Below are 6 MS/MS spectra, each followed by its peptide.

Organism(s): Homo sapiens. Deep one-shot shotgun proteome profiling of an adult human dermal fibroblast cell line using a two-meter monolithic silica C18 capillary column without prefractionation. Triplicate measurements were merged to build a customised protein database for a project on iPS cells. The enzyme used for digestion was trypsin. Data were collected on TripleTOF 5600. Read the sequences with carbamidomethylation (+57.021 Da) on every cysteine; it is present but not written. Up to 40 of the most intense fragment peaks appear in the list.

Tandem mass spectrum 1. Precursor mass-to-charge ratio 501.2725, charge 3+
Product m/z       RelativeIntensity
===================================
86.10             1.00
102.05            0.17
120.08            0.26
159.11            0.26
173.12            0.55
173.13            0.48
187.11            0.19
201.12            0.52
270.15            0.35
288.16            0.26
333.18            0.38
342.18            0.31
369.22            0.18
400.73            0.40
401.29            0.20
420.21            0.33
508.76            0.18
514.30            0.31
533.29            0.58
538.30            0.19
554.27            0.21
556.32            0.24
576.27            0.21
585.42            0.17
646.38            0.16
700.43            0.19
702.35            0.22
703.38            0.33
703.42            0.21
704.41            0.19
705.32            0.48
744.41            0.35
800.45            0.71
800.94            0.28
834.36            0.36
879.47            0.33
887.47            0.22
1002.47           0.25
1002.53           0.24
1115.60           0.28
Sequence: SISVIDSPGILSGEK
Conf.: near certain
Precursor mass error: -5.2 ppm; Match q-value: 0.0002; Protein's organism: Homo sapiens
What each peak is: immonium L/I = 86.10; immonium E = 102.05; b2 = 201.12; b3-H2O = 270.15; b3 = 288.16; y3 = 333.18; b4-H2O = 369.22; y8 2+ = 400.73; y4 = 420.21; y5 = 533.29; y6 = 646.38; y8 = 800.45; y9 = 887.47; y10 = 1002.53; y11 = 1115.60

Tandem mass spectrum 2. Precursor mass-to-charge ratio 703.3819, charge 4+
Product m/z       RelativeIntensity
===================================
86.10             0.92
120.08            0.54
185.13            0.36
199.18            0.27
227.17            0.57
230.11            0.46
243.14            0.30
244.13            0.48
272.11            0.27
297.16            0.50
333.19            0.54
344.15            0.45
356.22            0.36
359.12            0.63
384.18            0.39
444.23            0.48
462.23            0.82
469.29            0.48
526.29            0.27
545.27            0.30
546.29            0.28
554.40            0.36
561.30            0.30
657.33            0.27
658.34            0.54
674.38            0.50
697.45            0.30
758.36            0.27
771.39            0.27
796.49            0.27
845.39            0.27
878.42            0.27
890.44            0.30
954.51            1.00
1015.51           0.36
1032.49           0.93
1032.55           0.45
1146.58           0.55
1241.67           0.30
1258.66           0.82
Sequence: IIELLNVTELTQNALINDELVEWK
Conf.: very likely
Precursor mass error: -4.6 ppm; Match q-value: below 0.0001; Protein's organism: Homo sapiens
What each peak is: immonium L/I = 86.10; b2 = 227.17; y2 = 333.19; b3 = 356.22; NDE internal = 359.12; y3-H2O = 444.23; y3 = 462.23; y4 = 561.30; y5 = 674.38; y8 = 1032.49; y10 = 1258.66

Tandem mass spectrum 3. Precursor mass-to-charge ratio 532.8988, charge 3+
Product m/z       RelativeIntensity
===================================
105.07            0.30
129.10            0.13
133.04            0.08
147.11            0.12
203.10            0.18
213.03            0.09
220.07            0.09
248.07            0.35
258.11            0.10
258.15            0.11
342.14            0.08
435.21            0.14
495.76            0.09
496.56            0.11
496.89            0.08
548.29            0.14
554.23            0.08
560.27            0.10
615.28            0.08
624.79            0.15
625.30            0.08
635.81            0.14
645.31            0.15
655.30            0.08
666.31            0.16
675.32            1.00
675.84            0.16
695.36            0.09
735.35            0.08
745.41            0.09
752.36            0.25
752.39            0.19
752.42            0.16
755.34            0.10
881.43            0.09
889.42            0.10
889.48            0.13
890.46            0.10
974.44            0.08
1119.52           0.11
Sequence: SCTEETHGFICQK
Conf.: near certain
Precursor mass error: +2.3 ppm; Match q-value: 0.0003; Protein's organism: Homo sapiens
What each peak is: y1-H2O = 129.10; immonium C(cam) = 133.04; y1 = 147.11; a2 = 220.07; b2 = 248.07; y2-NH3 = 258.15; y3 = 435.21; y8 2+ = 495.76; y4 = 548.29; y9 2+ = 560.27; y10 2+ = 624.79; y11-H2O 2+ = 666.31; y11 2+ = 675.32; y5 = 695.36; y6-NH3 = 735.35; y6 = 752.36; y12 2+ = 755.34; y7 = 889.42; y9 = 1119.52

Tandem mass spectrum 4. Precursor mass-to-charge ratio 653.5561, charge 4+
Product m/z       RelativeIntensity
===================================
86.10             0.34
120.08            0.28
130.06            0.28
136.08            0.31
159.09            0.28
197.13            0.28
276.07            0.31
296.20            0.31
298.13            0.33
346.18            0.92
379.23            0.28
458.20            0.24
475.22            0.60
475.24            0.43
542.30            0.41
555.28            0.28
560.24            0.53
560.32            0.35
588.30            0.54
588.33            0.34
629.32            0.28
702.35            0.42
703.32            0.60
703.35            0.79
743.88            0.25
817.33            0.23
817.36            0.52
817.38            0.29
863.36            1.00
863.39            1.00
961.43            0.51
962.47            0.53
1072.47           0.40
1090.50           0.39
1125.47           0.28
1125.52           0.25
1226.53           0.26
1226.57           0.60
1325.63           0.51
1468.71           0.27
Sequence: KEPEAFDWSPVVTYVCDLEGNR
Conf.: near certain
Precursor mass error: -4.1 ppm; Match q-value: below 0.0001; Protein's organism: Homo sapiens
What each peak is: immonium L/I = 86.10; immonium F = 120.08; immonium Y = 136.08; immonium W = 159.09; CD internal = 276.07; y3 = 346.18; y4-NH3 = 458.20; b5 = 555.28; PEAFD internal = 560.24; y5 = 588.30; b6 = 702.35; y6 = 703.35; b13 2+ = 743.88; b7 = 817.38; y7 = 863.36; b9-H2O = 1072.47; b9 = 1090.50; y9 = 1125.52; y10 = 1226.53; y11 = 1325.63; b13-H2O = 1468.71

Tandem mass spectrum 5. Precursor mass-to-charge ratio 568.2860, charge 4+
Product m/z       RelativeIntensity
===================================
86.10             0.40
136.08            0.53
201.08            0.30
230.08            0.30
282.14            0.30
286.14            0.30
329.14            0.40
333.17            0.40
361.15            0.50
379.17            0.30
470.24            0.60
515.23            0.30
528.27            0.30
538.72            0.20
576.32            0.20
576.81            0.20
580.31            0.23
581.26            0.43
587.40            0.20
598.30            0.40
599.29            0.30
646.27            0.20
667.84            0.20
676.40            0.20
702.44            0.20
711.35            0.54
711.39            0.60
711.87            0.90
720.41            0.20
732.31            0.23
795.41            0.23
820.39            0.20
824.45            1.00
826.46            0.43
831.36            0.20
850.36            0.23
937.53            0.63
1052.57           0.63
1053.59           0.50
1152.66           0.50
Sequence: ADGYVDNLAEAVDLLLQHADK
Conf.: very likely
Precursor mass error: -3.4 ppm; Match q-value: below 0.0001; Protein's organism: Homo sapiens
What each peak is: immonium L/I = 86.10; immonium Y = 136.08; DN internal = 230.08; VDN internal = 329.14; y3 = 333.17; y4 = 470.24; y10 2+ = 576.32; y5-NH3 = 581.26; y5 = 598.30; y12-NH3 2+ = 667.84; y6 = 711.39; y13 2+ = 711.87; y7 = 824.45; b8-NH3 = 831.36; y8 = 937.53; y9 = 1052.57

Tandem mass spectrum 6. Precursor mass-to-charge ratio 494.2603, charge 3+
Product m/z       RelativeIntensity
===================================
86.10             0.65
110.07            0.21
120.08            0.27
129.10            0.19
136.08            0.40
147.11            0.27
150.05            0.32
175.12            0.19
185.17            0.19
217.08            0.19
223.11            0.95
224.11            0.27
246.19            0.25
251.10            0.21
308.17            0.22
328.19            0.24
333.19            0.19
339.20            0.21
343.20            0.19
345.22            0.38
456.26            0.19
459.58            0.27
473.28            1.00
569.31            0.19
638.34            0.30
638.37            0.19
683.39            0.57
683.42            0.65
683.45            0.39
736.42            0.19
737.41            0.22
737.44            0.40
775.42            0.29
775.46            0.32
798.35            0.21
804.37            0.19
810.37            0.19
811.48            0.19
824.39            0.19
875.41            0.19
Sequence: [Gln->pyro-Glu]-QTLQSEQPLQVAR
Conf.: very likely
Precursor mass error: -6.1 ppm; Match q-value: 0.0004; Protein's organism: Homo sapiens
What each peak is: immonium L/I = 86.10; y1 = 175.12; QPL internal = 339.20; TLQ internal = 343.20; y3 = 345.22; y4-NH3 = 456.26; y4 = 473.28; y10-H2O 2+ = 569.31; y6 = 683.42; b7 = 798.35; y7 = 811.48